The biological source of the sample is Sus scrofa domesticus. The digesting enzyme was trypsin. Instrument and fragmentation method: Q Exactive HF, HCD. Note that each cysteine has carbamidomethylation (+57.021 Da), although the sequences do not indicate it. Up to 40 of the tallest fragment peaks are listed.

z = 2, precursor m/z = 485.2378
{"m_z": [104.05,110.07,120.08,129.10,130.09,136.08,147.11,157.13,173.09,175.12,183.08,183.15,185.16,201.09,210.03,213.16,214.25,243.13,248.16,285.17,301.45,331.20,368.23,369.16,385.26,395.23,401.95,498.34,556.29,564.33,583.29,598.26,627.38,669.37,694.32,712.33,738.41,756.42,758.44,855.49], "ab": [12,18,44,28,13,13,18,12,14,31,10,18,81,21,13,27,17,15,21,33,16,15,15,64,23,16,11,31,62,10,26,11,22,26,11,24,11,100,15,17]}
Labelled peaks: 147.11 (y1), 248.16 (y2), 395.23 (y3), 583.29 (y5), 712.33 (y6), 129.10 (y1-H2O), 130.09 (y1-NH3), 694.32 (y6-H2O), 104.05 (M immonium), 120.08 (F immonium)
Possible peptides:
* SGLEGMFTK: very strong
Modified residues: none; Bond coverage: 5 of 8; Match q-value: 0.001; Order not shown by the fragments: S1-L3, G5-M6